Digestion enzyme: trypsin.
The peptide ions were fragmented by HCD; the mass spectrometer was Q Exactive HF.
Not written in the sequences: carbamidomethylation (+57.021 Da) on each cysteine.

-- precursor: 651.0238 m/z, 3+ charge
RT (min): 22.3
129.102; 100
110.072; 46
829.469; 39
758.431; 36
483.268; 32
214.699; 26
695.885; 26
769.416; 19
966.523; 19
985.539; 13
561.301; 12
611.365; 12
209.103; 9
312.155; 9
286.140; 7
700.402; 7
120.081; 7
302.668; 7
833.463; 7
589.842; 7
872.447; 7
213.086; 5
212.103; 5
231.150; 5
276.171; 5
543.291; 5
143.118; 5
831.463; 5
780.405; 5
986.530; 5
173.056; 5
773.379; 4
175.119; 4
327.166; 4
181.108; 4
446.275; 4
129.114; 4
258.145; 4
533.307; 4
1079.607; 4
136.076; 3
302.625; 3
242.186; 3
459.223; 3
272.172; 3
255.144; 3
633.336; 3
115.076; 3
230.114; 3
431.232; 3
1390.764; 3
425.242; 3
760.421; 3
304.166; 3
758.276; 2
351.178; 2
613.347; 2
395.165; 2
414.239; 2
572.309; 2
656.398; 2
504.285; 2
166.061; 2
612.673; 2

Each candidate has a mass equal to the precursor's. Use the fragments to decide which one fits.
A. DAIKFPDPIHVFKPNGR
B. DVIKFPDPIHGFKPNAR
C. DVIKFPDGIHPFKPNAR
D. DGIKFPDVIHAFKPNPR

D
Compare the matched b and y ions: 1 for A, 2 for B, 7 for C and 20 for D.

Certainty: very strong
Peak assignments:
ion	m/z
immonium H	110.072
immonium F	120.081
immonium R	129.114
b2	173.056
y1	175.119
int(HA-CO)	181.108
int(HA)	209.103
int(PN)	212.103
int(PD)	213.086
int(IK)	242.186
y2-NH3	255.144
a3	258.145
y2	272.172
int(KF)	276.171
b3	286.140
int(PDV)	312.155
b4	414.239
int(PDVI)	425.242
int(GIKF)	446.275
int(FPDV)	459.223
y4	483.268
a5	533.307
b5-H2O	543.291
b5	561.301
y10²⁺	589.842
y5	611.365
int(PDVIHA)	633.336
y12²⁺	695.885
y6	758.431
y13-H2O²⁺	760.421
y13²⁺	769.416
b7	773.379
y7	829.469
y14²⁺	833.463
b8	872.447
y8	966.523
b9	985.539
y9	1079.607
y12	1390.764